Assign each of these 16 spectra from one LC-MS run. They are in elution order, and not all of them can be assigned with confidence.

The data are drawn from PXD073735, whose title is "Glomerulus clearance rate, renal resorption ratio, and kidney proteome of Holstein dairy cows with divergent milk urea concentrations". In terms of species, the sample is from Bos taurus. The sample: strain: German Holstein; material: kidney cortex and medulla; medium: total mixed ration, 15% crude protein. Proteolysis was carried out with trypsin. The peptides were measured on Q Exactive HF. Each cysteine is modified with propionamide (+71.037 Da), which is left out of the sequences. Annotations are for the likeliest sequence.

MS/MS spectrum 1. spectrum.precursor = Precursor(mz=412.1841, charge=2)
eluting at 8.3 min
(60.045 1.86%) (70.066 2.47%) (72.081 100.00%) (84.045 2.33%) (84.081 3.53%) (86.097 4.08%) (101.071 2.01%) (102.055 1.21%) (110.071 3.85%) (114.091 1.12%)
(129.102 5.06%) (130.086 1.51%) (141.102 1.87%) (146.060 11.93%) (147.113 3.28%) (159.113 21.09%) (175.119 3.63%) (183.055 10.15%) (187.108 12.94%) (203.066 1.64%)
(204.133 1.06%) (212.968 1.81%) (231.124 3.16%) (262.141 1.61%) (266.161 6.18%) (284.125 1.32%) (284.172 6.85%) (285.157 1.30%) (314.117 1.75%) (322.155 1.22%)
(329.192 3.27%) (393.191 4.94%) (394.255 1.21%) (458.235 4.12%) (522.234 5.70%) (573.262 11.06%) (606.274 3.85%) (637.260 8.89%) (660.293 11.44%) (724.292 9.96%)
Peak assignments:
mz,ion
60.045,imm(S)
72.081,imm(V)
84.045,imm(E-H2O)
102.055,imm(E)
159.113,a(2)+
175.119,y(1)+
187.108,b(2)+
203.066,internal SD
284.125,b(3)-H2O+
322.155,y(2)+
329.192,y(3)-CH4SO+
393.191,y(3)+
458.235,y(4)-CH4SO+
522.234,y(4)+
573.262,y(5)-CH4SO+
637.260,y(5)+
660.293,y(6)-CH4SO+
724.292,y(6)+
ID: VSDEAM(ox)R
Certainty: 99%
Modifications: oxidation on M6; Chemical formula: C31H54N10O14S; Calculated mass: 822.3542 Da; Precursor error: -0.6 ppm; Bond coverage: 6 of 6; Protein match: Protein phosphatase 1B (PPM1B, O62830); Residues: 301-307; Measured neutral mass: 822.354 Da

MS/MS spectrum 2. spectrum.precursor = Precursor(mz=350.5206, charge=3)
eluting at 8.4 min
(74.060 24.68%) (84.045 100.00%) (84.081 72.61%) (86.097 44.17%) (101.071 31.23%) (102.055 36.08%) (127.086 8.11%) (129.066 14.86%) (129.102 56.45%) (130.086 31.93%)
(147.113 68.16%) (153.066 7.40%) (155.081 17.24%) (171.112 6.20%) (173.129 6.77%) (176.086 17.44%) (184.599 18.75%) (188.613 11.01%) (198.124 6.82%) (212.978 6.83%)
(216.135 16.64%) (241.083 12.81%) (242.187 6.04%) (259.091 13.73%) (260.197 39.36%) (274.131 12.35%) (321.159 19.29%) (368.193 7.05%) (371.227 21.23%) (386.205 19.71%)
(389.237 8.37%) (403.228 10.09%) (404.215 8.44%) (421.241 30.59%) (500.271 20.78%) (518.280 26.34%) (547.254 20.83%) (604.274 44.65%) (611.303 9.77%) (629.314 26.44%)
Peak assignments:
mz,ion
74.060,y(1)++
84.045,imm(E-H2O)
84.081,imm(K-NH3)
86.097,imm(L/I)
101.071,imm(Q)
102.055,imm(E)
129.102,y(1)-H2O+
130.086,y(1)-NH3+
147.113,y(1)+
198.124,b(2)-H2O+
216.135,b(2)+
242.187,y(2)-H2O+
260.197,y(2)+
371.227,y(3)-H2O+
386.205,b(4)-H2O+
389.237,y(3)+
404.215,b(4)+
500.271,y(4)-H2O+
518.280,y(4)+
629.314,y(5)-NH3+
ID: KSSTQEEIK
Certainty: 99%
Modifications: none; Chemical formula: C43H76N12O18; Calculated mass: 1048.5401 Da; Precursor error: -0.1 ppm; Bond coverage: 6 of 8; Protein match: Cofilin-2 (CFL2, Q148F1); Residues: 22-30; Measured neutral mass: 1048.540 Da

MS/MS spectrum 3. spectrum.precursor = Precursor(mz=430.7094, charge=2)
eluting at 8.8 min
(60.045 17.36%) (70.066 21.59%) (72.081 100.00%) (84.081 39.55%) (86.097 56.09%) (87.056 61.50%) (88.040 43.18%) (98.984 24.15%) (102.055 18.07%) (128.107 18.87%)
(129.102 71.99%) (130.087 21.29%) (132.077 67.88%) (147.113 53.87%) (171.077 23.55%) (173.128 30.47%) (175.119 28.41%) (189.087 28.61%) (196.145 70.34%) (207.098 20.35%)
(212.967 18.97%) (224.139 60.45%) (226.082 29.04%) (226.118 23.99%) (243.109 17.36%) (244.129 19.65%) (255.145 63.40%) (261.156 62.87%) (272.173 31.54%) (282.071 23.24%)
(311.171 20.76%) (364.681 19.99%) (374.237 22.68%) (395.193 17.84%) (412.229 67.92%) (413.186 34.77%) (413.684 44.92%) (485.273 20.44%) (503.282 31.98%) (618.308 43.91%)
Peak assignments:
mz,ion
84.081,imm(K-NH3)
86.097,imm(L/I)
87.056,a(1)+
88.040,imm(D)
102.055,imm(E)
129.102,y(1)-H2O+
130.087,y(1)-NH3+
147.113,y(1)+
226.082,b(2)-NH3+
243.109,b(2)+
244.129,y(2)-NH3+
261.156,y(2)+
364.681,y(6)-H2O++
374.237,y(3)+
485.273,y(4)-H2O+
503.282,y(4)+
618.308,y(5)+
ID: NQDEINK
Certainty: 99%
Modifications: none; Chemical formula: C34H57N11O15; Calculated mass: 859.4036 Da; Precursor error: +0.8 ppm; Bond coverage: 5 of 6; Protein match: Trafficking from ER to golgi regulator (TFG, A0A3Q1LKM6); Residues: 174-180; Measured neutral mass: 859.404 Da

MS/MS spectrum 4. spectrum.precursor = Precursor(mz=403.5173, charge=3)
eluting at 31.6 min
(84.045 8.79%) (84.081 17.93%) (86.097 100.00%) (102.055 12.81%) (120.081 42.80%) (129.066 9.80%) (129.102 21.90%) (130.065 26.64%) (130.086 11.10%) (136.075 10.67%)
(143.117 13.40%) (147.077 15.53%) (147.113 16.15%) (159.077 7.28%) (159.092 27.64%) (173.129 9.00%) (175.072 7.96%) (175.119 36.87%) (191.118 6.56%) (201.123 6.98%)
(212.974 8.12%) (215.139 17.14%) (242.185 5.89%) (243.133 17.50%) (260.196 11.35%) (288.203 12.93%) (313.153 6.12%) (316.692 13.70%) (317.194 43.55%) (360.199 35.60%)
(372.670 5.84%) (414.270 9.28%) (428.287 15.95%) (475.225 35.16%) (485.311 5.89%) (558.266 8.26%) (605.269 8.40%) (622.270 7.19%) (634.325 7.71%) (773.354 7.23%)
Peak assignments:
mz,ion
84.045,imm(E-H2O)
86.097,imm(L/I)
102.055,imm(E)
159.077,internal SA
159.092,imm(W)
175.119,y(1)+
215.139,a(2)+
243.133,b(2)+
360.199,y(3)+
475.225,y(4)+
558.266,y(5)-CH4SO+
ID: IESAWM(ox)DGQR
Certainty: 99%
Modifications: oxidation on M6; Chemical formula: C50H77N15O18S; Calculated mass: 1207.5292 Da; Precursor error: +0.7 ppm; Bond coverage: 4 of 9; Protein match: Low-density lipoprotein receptor-related protein 2 (LRP2, F1N6H1); Residues: 4207-4216; Measured neutral mass: 1207.530 Da

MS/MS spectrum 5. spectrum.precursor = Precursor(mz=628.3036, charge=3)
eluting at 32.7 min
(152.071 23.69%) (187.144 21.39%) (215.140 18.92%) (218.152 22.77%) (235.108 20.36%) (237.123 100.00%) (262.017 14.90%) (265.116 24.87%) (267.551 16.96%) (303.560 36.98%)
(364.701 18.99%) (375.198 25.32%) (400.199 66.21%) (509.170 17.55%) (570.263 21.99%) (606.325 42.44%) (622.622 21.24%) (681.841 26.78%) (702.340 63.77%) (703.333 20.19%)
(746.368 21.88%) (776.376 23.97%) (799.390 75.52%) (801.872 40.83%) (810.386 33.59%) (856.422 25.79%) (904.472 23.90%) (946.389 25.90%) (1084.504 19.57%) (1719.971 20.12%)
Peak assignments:
mz,ion
187.144,a(2)+
215.140,b(2)+
375.198,y(3)+
400.199,y(7)++
622.622,precursor-NH3+++
702.340,y(6)+
799.390,y(7)+
856.422,y(8)+
1084.504,b(10)+
ID: LTLEHGTM(ox)QGPPTEAER
Certainty: 90%
Modifications: oxidation on M8; Chemical formula: C78H127N23O29S; Calculated mass: 1881.8891 Da; Precursor error: -0.1 ppm; Bond coverage: 5 of 16; Protein match: Gamma-tubulin complex component (TUBGCP2, A0ABI0NKK4); Residues: 813-829; Measured neutral mass: 1881.889 Da

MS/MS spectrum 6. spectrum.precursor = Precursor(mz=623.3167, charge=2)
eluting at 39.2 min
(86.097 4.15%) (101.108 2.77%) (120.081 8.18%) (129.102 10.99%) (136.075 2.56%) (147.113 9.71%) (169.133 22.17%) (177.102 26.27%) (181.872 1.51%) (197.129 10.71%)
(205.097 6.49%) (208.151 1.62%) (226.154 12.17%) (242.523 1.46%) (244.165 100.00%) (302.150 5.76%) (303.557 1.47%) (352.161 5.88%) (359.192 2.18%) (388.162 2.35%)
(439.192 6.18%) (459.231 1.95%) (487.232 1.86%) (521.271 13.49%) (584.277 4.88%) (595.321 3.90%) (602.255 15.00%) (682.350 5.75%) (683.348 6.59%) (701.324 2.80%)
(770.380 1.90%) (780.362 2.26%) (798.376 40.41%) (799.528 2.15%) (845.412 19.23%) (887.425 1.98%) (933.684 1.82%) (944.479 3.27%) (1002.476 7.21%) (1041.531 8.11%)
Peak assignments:
mz,ion
101.108,imm(K)
120.081,imm(F)
129.102,y(1)-H2O+
136.075,imm(Y)
147.113,y(1)+
169.133,internal PV-CO
177.102,a(2)+
197.129,internal PV
205.097,b(2)+
226.154,y(2)-H2O+
244.165,y(2)+
302.150,b(3)+
352.161,internal HVD
359.192,y(3)+
388.162,internal YSH
439.192,internal SHVD
487.232,internal VYSH
521.271,y(9)++
584.277,internal PVYSH
595.321,y(5)+
682.350,y(6)+
683.348,internal PVYSHV
845.412,y(7)+
887.425,b(8)+
944.479,y(8)+
1002.476,b(9)+
1041.531,y(9)+
ID: GFPVYSHVDPK
Certainty: 99%
Modifications: none; Chemical formula: C59H84N14O16; Calculated mass: 1244.6190 Da; Precursor error: -0.1 ppm; Bond coverage: 8 of 10; Protein match: Glycine N-acyltransferase (GLYAT, Q2KIR7); Residues: 257-267; Measured neutral mass: 1244.619 Da

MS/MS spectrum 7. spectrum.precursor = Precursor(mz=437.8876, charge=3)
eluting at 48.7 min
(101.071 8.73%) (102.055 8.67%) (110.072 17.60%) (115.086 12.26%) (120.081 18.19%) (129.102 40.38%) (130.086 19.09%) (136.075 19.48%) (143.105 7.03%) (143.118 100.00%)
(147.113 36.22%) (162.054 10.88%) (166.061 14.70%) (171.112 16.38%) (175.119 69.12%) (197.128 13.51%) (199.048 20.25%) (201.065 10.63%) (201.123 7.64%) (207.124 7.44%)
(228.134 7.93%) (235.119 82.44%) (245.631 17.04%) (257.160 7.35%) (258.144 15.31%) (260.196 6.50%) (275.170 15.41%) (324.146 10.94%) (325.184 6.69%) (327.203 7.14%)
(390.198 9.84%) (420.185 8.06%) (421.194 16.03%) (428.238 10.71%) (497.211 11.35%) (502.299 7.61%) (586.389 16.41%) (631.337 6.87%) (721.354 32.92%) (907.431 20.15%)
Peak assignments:
mz,ion
101.071,imm(Q)
110.072,imm(H)
129.102,y(1)-H2O+
130.086,y(1)-NH3+
136.075,imm(Y)
143.118,a(2)+
147.113,y(1)+
171.112,b(2)+
257.160,y(2)-H2O+
258.144,y(2)-NH3+
275.170,y(2)+
390.198,y(3)+
421.194,internal PHW
721.354,y(6)+
907.431,y(7)+
ID: GLPHWPAYDQK
Certainty: 99%
Modifications: none; Chemical formula: C62H86N16O16; Calculated mass: 1310.6408 Da; Precursor error: +0.2 ppm; Bond coverage: 6 of 10; Protein match: Carboxylic ester hydrolase (BREH1, F6RL89); Residues: 513-523; Measured neutral mass: 1310.641 Da

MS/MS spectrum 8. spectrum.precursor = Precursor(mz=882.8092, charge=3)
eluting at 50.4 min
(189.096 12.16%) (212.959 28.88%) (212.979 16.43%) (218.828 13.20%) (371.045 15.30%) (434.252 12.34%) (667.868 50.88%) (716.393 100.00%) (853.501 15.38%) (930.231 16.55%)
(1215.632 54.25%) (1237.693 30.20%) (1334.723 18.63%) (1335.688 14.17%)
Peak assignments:
mz,ion
667.868,y(13)++
716.393,y(14)++
853.501,y(8)+
1215.632,b(13)+
1334.723,y(13)+
ID: DTGPPPPAAKPSVPPPSAEPQIATPVK
Certainty: 60%
Measured neutral mass: 2645.406 Da

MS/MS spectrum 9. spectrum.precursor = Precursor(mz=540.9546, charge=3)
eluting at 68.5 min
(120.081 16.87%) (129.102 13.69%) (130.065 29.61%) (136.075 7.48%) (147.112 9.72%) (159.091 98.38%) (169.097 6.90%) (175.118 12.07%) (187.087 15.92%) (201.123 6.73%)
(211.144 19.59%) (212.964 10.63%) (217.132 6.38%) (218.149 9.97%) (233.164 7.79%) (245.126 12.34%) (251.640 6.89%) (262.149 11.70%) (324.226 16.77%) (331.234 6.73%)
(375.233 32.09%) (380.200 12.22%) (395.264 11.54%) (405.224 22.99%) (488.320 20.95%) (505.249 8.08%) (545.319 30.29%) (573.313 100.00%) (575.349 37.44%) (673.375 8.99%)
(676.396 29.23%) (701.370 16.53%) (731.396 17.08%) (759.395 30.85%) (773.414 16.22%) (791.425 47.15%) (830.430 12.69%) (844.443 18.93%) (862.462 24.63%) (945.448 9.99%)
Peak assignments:
mz,ion
120.081,imm(F)
159.091,imm(W)
169.097,internal PA
175.118,y(1)+
201.123,internal SI
245.126,y(2)-NH3+
251.640,b(4)++
262.149,y(2)+
375.233,y(3)+
380.200,b(6)++
405.224,b(3)+
488.320,y(4)+
545.319,a(5)+
573.313,b(5)+
575.349,y(5)+
676.396,y(6)+
731.396,a(6)+
759.395,b(6)+
773.414,y(7)-H2O+
791.425,y(7)+
830.430,b(7)+
844.443,y(8)-H2O+
862.462,y(8)+
945.448,b(8)+
ID: RTFPAWADTSILSR
Certainty: 99%
Modifications: none; Chemical formula: C73H113N21O21; Calculated mass: 1619.8420 Da; Precursor error: -0.0 ppm; Bond coverage: 11 of 13; Protein match: Methylmalonate-semialdehyde/malonate-semialdehyde dehydrogenase [acylating], mitochondrial (ALDH6A1, Q07536); Residues: 90-103; Measured neutral mass: 1619.842 Da

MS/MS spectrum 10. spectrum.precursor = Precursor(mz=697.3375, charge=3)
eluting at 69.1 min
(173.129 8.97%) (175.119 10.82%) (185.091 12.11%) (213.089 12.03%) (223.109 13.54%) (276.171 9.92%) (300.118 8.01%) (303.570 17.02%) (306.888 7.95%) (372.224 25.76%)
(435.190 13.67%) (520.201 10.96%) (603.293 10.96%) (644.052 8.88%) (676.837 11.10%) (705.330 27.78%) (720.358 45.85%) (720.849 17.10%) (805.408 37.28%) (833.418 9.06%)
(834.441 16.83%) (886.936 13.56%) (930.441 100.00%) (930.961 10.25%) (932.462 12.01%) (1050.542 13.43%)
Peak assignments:
mz,ion
175.119,y(1)+
213.089,b(2)-H2O+
276.171,internal FK
300.118,b(3)-H2O+
520.201,b(5)-H2O+
676.837,y(11)++
705.330,y(6)+
720.358,y(12)++
805.408,y(14)++
886.936,y(15)++
930.441,y(8)+
ID: ETSYGLSFFKPQPGNFDR
Certainty: 90%
Modifications: none; Chemical formula: C96H136N24O29; Calculated mass: 2088.9905 Da; Precursor error: +0.1 ppm; Bond coverage: 7 of 17; Protein match: Sorting and assembly machinery component 50 homolog (SAMM50, Q2HJ55); Residues: 169-186; Measured neutral mass: 2088.991 Da

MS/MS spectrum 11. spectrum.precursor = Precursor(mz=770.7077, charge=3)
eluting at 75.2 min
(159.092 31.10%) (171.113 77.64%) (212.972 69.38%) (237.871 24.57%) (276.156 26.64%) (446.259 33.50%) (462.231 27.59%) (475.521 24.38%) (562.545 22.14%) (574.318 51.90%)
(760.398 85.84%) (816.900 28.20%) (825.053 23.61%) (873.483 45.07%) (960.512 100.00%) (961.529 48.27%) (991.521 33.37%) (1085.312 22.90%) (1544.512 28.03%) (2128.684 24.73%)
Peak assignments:
mz,ion
159.092,imm(W)
171.113,b(2)+
276.156,y(2)+
446.259,y(4)+
462.231,b(5)+
574.318,y(5)+
760.398,y(6)+
816.900,y(15)++
873.483,y(7)+
960.512,y(8)+
ID: AVAGYTDPCSGGSLSLWQAVEK
Certainty: 90%
Modifications: only the fixed ones; Chemical formula: C101H156N26O34S; Calculated mass: 2309.0998 Da; Precursor error: +0.6 ppm; Bond coverage: 9 of 21; Protein match: Epiplakin 1 (EPPK1, A0A3Q1LMV9); Residues: 1322-1343; Measured neutral mass: 2309.101 Da

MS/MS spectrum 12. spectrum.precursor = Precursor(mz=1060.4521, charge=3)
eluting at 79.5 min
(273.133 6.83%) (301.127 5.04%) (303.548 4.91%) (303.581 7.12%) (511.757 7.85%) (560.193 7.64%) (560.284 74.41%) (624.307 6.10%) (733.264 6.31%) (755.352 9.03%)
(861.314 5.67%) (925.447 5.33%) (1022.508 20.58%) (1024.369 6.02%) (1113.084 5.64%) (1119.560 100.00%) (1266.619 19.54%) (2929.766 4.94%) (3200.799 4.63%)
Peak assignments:
mz,ion
273.133,a(2)+
301.127,b(2)+
511.757,y(9)++
560.284,y(10)++
624.307,y(5)+
733.264,b(5)+
755.352,y(6)+
861.314,b(6)+
925.447,y(8)+
1022.508,y(9)+
1024.369,b(7)+
1119.560,y(10)+
1266.619,y(11)+
ID: NWCEEQYSGGCYTSYFPPGIMTQYGR
Certainty: 90%
Modifications: only the fixed ones; Chemical formula: C141H195N35O44S3; Calculated mass: 3178.3259 Da; Precursor error: +2.7 ppm; Bond coverage: 10 of 25; Protein match: Amine oxidase [flavin-containing] B (MAOB, P56560); Residues: 387-412; Measured neutral mass: 3178.334 Da

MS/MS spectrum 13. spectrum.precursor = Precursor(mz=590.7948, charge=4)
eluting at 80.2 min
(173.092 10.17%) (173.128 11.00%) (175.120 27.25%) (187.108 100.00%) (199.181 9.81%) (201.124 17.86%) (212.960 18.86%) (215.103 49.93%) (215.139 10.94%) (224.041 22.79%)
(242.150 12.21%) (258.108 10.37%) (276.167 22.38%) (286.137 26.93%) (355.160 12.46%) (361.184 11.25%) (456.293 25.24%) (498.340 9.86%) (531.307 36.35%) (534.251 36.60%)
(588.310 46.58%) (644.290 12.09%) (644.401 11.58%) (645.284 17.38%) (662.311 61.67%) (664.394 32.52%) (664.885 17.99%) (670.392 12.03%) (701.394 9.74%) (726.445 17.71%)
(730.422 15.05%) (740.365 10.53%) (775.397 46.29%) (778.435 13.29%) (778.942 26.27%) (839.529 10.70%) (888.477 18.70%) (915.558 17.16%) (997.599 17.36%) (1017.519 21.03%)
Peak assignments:
mz,ion
173.128,internal SL-CO
175.120,y(1)+
187.108,a(2)+
201.124,internal SL
215.103,b(2)+
242.150,internal QL
258.108,internal QE
276.167,y(2)+
286.137,b(3)+
355.160,b(4)-H2O+
534.251,y(4)+
645.284,y(5)-NH3+
662.311,y(5)+
740.365,b(8)-H2O+
775.397,y(6)+
888.477,y(7)+
1017.519,y(8)+
ID: DVASLGSQLQDTQELLQEETR
Certainty: 90%
Modifications: none; Chemical formula: C97H162N28O40; Calculated mass: 2359.1503 Da; Precursor error: -0.1 ppm; Bond coverage: 9 of 20; Protein match: Myosin-11 (MYH11, A0A3Q1LWN6); Residues: 1316-1336; Measured neutral mass: 2359.150 Da

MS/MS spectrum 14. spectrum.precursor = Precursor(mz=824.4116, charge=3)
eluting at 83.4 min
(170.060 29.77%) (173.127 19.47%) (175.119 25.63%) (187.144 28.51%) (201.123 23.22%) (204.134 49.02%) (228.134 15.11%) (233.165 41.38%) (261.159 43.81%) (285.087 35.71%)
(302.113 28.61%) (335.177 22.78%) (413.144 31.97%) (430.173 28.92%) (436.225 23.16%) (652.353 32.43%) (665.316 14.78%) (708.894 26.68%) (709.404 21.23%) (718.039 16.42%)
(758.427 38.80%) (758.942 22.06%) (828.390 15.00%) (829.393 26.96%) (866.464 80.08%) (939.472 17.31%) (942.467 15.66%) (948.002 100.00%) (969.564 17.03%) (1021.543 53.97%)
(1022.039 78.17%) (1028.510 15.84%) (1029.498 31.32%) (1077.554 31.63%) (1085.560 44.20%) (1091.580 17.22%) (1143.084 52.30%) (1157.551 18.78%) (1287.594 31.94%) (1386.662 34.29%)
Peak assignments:
mz,ion
204.134,y(2)+
302.113,b(2)+
335.177,y(3)+
413.144,b(3)-NH3+
430.173,b(3)+
436.225,y(4)+
652.353,y(12)++
708.894,y(13)++
758.427,y(14)++
866.464,y(16)++
939.472,y(17)-NH3++
948.002,y(17)++
1021.543,y(18)++
1022.039,y(18)++ 13C
1085.560,y(19)++
1143.084,y(20)++
ID: WDQFYSEVLGRPTTLLETMGK
Certainty: 99%
Modifications: none; Chemical formula: C112H171N27O34S; Calculated mass: 2470.2202 Da; Precursor error: -2.9 ppm; Bond coverage: 11 of 20; Protein match: UDP-glucuronosyltransferase (LOC100138004, E1BBB3); Residues: 234-254; Measured neutral mass: 2470.213 Da

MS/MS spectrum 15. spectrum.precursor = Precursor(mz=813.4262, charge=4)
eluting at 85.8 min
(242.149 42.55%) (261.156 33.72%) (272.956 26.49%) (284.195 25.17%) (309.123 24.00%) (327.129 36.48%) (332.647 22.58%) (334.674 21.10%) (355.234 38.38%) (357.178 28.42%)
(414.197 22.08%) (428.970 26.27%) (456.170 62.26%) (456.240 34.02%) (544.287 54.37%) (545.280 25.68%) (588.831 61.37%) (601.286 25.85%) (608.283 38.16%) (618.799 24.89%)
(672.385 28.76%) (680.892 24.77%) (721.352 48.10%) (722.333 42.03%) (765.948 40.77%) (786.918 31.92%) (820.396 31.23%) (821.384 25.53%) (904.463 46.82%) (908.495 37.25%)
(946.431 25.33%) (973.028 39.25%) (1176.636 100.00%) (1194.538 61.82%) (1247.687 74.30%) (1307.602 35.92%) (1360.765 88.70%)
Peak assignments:
mz,ion
242.149,internal IGA
261.156,y(2)+
284.195,internal IAV
327.129,b(3)-H2O+
355.234,internal AVIA
357.178,internal IGAD
456.170,b(4)-H2O+
544.287,y(4)+
588.831,y(9)++
672.385,y(5)+
680.892,y(11)++
765.948,y(13)++
908.495,y(16)++
1176.636,y(9)+
1194.538,b(11)+
1247.687,y(10)+
1307.602,b(12)+
1360.765,y(11)+
ID: ESQELAQHAAEIGADGIAVIAPFFLKPWNK
Certainty: 90%
Modifications: none; Chemical formula: C150H228N38O43; Calculated mass: 3249.6822 Da; Precursor error: -2.0 ppm; Bond coverage: 10 of 29; Protein match: N-acetylneuraminate lyase (NPL, Q29RY9); Residues: 92-121; Measured neutral mass: 3249.676 Da

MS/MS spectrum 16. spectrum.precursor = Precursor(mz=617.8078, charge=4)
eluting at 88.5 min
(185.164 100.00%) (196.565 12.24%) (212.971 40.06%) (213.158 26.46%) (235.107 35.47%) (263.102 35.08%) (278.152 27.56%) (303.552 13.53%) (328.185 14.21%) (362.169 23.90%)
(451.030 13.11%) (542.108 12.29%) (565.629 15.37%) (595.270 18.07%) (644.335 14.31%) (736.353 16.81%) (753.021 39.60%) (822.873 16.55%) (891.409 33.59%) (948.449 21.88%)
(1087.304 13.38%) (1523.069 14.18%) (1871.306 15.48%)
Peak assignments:
mz,ion
185.164,a(2)+
213.158,b(2)+
235.107,internal DF-CO
263.102,internal DF
278.152,y(2)+
328.185,b(3)+
362.169,internal VDF
736.353,y(6)+
822.873,y(13)++
891.409,y(14)++
ID: LVDFVIHFM(ox)EEIDKEISEMK
Certainty: 90%
Modifications: oxidation on M9; Chemical formula: C111H174N24O35S2; Calculated mass: 2467.2015 Da; Precursor error: +0.2 ppm; Bond coverage: 6 of 19; Protein match: Actin-related protein 2/3 complex subunit 4 (ARPC4, Q148J6); Residues: 131-150; Measured neutral mass: 2467.202 Da